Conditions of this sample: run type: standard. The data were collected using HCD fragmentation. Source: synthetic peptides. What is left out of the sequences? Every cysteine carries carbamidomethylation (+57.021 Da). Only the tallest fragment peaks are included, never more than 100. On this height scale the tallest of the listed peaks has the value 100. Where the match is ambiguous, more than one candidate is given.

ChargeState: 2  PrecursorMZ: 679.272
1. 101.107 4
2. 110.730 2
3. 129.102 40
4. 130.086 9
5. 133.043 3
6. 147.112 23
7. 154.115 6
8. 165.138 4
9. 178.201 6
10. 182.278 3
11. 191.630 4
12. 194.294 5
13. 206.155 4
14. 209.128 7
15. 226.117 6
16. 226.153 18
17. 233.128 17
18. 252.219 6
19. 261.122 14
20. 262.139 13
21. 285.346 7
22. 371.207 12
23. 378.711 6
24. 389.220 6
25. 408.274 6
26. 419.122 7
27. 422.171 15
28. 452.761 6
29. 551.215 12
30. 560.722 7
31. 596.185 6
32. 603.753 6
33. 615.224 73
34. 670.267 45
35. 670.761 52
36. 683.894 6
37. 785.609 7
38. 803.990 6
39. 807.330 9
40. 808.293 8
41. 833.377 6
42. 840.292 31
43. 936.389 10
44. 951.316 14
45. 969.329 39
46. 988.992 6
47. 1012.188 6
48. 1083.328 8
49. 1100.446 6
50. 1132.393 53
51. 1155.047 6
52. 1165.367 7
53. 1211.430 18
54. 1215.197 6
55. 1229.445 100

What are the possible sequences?
KPYECEECDK
ID confidence: 99%

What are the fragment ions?
147.112	y1
262.139	y2
422.171	y3
551.215	y4
840.292	y6
969.329	y7
1132.393	y8
1229.445	y9
615.224	y9++
226.153	b2
389.220	b3
807.330	b6
936.389	b7
1211.430	b9
129.102	y1-H2O
130.086	y1-NH3
951.316	y7-H2O
209.128	b2-NH3
371.207	b3-H2O
101.107	a1
670.267	precursor-H2O++
670.761	precursor-NH3++
233.128	internal PY-CO
261.122	internal PY
419.122	internal ECE
133.043	C(cam) immonium